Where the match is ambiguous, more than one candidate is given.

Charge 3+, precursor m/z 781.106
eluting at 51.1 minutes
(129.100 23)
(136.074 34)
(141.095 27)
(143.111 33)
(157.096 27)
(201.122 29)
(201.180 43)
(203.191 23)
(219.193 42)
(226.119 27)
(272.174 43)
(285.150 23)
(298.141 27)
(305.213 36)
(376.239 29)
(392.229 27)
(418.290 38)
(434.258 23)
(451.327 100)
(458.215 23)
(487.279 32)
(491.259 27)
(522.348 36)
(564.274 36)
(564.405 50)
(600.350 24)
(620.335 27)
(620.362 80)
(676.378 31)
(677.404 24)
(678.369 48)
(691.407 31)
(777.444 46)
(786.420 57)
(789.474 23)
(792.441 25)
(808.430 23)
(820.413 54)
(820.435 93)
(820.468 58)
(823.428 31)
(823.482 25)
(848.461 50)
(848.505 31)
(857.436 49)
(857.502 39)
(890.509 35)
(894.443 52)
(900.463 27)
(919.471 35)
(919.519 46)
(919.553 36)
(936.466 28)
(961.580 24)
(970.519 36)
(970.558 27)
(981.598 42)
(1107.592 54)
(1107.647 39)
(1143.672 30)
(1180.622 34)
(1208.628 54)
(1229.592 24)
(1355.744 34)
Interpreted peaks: 451.33 y(1), 522.35 y(2), 1180.62 y(8), 434.26 b(1), 678.37 b(3), 777.44 b(4), 961.58 b(6), 620.36 y(3)-17, 823.48 y(13)-18^2, 1143.67 b(8)-18, 305.21 whole tag
What it could be:
1) [+304.2054]-ELMVALVTPPAMFDAK[+304.2054] (90%)
Mods: an iTRAQ 8-plex tag on the N-terminus and an iTRAQ 8-plex tag on K16
Chemical formula: C93[13C]14H177N23[15N]2O28S2
Share of listed intensity explained: 20%
Backbone bonds with an ion: 7 of 15
Protein: Annexin (ANXA3, A0ABI7Z9A7)
Residues: 228-243
Measured neutral mass: 2340.296 Da
Order not shown by the fragments: L2-M3, A5-L6, V7-T8, P9-D14

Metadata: Source organism: Felis catus. The sample: time: 7 days post-infection. Digested with trypsin. MS instrument: TripleTOF 5600.